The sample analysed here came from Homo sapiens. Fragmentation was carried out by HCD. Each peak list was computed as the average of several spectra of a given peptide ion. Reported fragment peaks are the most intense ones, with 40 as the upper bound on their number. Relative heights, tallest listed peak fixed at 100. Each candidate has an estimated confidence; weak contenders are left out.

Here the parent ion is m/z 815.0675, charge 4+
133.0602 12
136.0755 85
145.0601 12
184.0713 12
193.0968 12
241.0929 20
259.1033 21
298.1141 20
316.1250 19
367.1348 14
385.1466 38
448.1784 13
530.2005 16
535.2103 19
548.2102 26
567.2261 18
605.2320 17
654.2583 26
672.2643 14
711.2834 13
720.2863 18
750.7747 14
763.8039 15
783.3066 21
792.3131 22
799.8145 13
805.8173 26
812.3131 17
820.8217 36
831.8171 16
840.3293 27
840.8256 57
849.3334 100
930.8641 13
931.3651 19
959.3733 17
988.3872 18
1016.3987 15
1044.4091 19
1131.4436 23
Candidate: GGSGGSYGGGSGSGGGSGGGYGGGSGGGHSGGSGGGHSGGSGGN (probable)
Modified residues: none
Chemical formula: C122H177N49O58
Calculated mass: 3256.2407 Da
Share of listed intensity explained: 84%
Bonds covered: 16 of 43
Protein's organism: Homo sapiens
Residues whose order the peaks leave open: G1-G4, S6-S17, G26-H29, G31-G36, G39-G43
Fragment assignments:
133.0602 12 y1
136.0755 85 imm Y
145.0601 12 internal GS
184.0713 12 b3-H2O
193.0968 12 unknown
241.0929 20 b4-H2O
259.1033 21 b4
298.1141 20 b5-H2O
316.1250 19 b5
367.1348 14 unknown
385.1466 38 b6-H2O
448.1784 13 y6
530.2005 16 unknown
535.2103 19 y7
548.2102 26 b7-H2O
567.2261 18 unknown
605.2320 17 b8-H2O
654.2583 26 y8-H2O
672.2643 14 y8
711.2834 13 y9-H2O
720.2863 18 y19²⁺
750.7747 14 unknown
763.8039 15 y20²⁺
783.3066 21 y21-H2O²⁺
792.3131 22 y21²⁺
799.8145 13 unknown
805.8173 26 unknown
812.3131 17 y22-NH3²⁺
820.8217 36 y22²⁺
831.8171 16 unknown
840.3293 27 y23-H2O²⁺
840.8256 57 y23-NH3²⁺
849.3334 100 y23²⁺
930.8641 13 y24²⁺
931.3651 19 y24²⁺+i
959.3733 17 y25²⁺
988.3872 18 unknown
1016.3987 15 y27²⁺
1044.4091 19 y14
1131.4436 23 y15